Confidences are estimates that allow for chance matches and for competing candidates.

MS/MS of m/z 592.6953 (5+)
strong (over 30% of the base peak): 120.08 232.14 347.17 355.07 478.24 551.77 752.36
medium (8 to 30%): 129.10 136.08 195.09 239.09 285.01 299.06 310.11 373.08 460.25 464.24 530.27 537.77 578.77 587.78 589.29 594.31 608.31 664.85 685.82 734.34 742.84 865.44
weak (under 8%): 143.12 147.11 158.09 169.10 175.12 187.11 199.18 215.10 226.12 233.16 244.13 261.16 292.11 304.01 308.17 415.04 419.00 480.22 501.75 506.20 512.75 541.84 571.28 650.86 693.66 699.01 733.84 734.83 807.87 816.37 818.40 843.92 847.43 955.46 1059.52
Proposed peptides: {"VDDKVNFHFILFNN[-17.0265]VDGHLYELDGR": "65%", "VDDKVNFHFILFN[-17.0265]NVDGHLYELDGR": "10%"}
Precursor neutral mass: 2958.440 Da
Peak labels (first sequence): 120.08 (imm. F); 232.14 (y2); 551.77 (b9++); 752.36 (y6); 478.24 (b8++); 347.17 (y3); 608.31 (b10++); 865.44 (y7); 664.85 (b11++); 460.25 (y4); 589.29 (y5); 136.08 (imm. Y); 742.84 (y13++); 587.78 (y10++); 310.11 (int(DGH)); 685.82 (y12++); 195.09 (int(GH)); 578.77 (y10-H2O++); 530.27 (y9++); 215.10 (b2); 955.46 (b8); 233.16 (int(FI-CO)); 818.40 (b7); 843.92 (b14++); 175.12 (y1); 571.28 (y5-H2O); 501.75 (y8++); 187.11 (a2); 261.16 (int(FI)); 807.87 (y14-NH3++); 847.43 (y7-H2O); 1059.52 (y9); 158.09 (y1-NH3); 816.37 (y14++); 733.84 (y13-H2O++); 244.13 (int(DK)); 699.01 (b18+++); 308.17 (int(GHL))

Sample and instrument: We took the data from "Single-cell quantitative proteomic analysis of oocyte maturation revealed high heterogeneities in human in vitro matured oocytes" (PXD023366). Taxonomy: Homo sapiens. Sample conditions: material: oocyte (single cell); time: metaphase II; treatment: in vivo maturation. Digestion was done with trypsin. Peptides were fragmented with HCD and the spectra were recorded on Q Exactive HF.